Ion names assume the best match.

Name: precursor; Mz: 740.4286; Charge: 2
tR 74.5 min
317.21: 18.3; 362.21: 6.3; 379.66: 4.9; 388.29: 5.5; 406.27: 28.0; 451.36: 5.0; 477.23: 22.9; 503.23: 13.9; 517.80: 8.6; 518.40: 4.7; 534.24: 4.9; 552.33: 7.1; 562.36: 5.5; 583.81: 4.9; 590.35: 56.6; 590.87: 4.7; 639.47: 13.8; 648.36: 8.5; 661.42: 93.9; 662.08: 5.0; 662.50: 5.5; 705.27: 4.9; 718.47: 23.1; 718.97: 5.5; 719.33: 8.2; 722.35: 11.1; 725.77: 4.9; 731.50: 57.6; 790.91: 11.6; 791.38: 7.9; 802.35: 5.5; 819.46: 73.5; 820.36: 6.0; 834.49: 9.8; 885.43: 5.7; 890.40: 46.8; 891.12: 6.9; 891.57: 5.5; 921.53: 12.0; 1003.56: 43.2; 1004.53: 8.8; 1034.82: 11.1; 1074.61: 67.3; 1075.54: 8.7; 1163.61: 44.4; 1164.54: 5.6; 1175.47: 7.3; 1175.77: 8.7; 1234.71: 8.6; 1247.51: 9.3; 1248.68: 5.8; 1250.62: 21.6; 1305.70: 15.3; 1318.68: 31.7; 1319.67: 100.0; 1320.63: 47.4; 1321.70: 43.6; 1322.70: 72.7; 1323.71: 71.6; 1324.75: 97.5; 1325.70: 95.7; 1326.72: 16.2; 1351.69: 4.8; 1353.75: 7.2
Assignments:
317.21	y_3 +AAR
722.35	y_6 +YLE
819.46	y_7 +P
890.40	y_8 +A
1003.56	y_9 +L
1074.61	y_10 +A
406.27	b_1 +[+304.2071]-T
477.23	b_2 +A
590.35	b_3 +L
661.42	b_4 +A
921.53	b_6 +PY
1163.61	b_8 +LE
1234.71	b_9 +A
1305.70	b_10 +A
705.27	y_6-NH3
802.35	y_7-NH3
562.36	a_3
731.50	precursor-H2O++
820.36	y_7 isotope
1004.53	y_9 isotope
1075.54	y_10 isotope
1164.54	b_8 isotope
Top candidate: [+304.2071]-TALAPYLEAAR - confident, 99%
Modified residues: a TMTpro tag on the N-terminus
Formula: C61[13C]7H111N15[15N]2O19
Error: +0.6 ppm
Intensity explained: 43%
Cleavages seen: 9 of 10
Protein: Histone protein Lsr2 (KY5_3897, A0A291QBT4)
Protein positions: 45-55
Stretches of unproven order: L7-E8

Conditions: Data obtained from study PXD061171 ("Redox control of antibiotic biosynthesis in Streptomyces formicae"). organism=Streptomyces formicae. Biomass from SFM agar (5 days, cellophane) lysed in SDS, chloroform/methanol precipitation, trypsin digestion in SDC, TMT16plex labelling, pooled, high-pH reversed-phase fractionation, LC-MS/MS on Orbitrap Eclipse. Conditions of this sample: material: whole-cell biomass; medium: SFM agar; time: 5 days growth. Protease for the digest: trypsin. Recorded with CID fragmentation (instrument: Orbitrap Eclipse). MS2 resolution: low (0.5 m/z tolerance).